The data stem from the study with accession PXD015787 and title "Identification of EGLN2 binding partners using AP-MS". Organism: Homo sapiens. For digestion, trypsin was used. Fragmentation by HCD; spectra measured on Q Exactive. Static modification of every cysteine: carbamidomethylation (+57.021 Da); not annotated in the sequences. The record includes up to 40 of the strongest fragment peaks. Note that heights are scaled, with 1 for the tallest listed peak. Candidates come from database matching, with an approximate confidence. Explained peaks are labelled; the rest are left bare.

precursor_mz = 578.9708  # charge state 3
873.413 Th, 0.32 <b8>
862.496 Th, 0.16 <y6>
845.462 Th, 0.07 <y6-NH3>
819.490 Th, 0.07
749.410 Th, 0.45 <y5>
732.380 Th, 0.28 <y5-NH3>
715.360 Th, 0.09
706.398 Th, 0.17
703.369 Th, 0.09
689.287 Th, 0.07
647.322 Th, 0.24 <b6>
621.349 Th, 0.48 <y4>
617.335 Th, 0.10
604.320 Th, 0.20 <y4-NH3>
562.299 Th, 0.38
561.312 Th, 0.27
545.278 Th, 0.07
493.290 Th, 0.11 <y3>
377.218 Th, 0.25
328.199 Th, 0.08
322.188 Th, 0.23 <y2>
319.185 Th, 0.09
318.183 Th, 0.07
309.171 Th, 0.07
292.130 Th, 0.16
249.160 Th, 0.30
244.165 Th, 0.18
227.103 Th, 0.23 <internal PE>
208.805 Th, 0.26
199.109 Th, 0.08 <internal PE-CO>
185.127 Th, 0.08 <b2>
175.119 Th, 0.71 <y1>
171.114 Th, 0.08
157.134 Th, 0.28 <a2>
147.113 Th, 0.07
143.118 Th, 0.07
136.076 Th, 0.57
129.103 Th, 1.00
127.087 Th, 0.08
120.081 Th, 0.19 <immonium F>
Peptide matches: {"ALKSCSPELQQK[Carbamyl]FR": "fairly high"}
Modified residues: carbamylation on K12
Formula: C74H123N23O23S
Share of listed intensity explained: 47%
Cleavages seen: 8 of 13
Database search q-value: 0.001
Source protein: Carbonyl reductase [NADPH] 1 (CBR1, P16152)
Position in protein: 146-159
Organism: Homo sapiens